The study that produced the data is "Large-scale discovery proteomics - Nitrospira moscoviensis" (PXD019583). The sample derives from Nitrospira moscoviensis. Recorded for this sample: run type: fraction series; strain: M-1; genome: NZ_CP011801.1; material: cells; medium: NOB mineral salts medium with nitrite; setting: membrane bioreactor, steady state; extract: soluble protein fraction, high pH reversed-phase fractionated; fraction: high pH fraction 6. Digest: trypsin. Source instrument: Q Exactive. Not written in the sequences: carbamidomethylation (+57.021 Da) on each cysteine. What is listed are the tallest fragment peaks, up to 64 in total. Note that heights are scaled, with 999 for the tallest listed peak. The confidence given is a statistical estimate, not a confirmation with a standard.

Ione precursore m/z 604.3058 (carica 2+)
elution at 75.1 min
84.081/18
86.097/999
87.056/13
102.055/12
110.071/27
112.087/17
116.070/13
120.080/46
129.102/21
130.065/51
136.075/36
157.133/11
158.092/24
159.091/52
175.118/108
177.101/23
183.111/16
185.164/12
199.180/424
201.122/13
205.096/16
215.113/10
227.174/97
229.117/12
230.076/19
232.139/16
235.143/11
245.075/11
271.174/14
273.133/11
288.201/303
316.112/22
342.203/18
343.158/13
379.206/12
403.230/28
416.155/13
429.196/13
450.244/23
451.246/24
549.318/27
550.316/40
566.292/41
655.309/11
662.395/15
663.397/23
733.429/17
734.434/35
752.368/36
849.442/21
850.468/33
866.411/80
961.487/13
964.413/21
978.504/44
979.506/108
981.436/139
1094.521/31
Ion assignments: Imm-L/I = 86.097, Imm-N = 87.056, Imm-R-NH3 = 112.087, Imm-Y = 136.075, y(1)-NH3+ = 158.092, Imm-W = 159.091, y(1)+ = 175.118, a(2)+ = 199.180, LD-CO internal = 201.122, b(2)+ = 227.174, LD internal = 229.117, DN internal = 230.076, y(2)-NH3+ = 271.174, y(2)+ = 288.201, b(3)+ = 342.203, LDN internal = 343.158, y(3)+ = 403.230, DNW internal = 416.155, y(4)+ = 566.292, y(5)+ = 752.368, y(6)+ = 866.411, y(7)-NH3+ = 964.413, y(7)+ = 981.436, y(8)+ = 1094.521
ID: ILDNWYDLR
Estimated confidence: high, 99%
Molecular formula: C56H82N14O16
Calculated mass: 1206.6033 Da
Error: -5.2 ppm
Explained intensity: 76%
Bond coverage: 8 of 8
Source protein: Lipoprotein LPP20-like domain-containing protein (NITMOv2_3175, A0A0K2GFE9)
Protein positions: 121-129
Protein's organism: Nitrospira moscoviensis
Precursor neutral mass: 1206.597 Da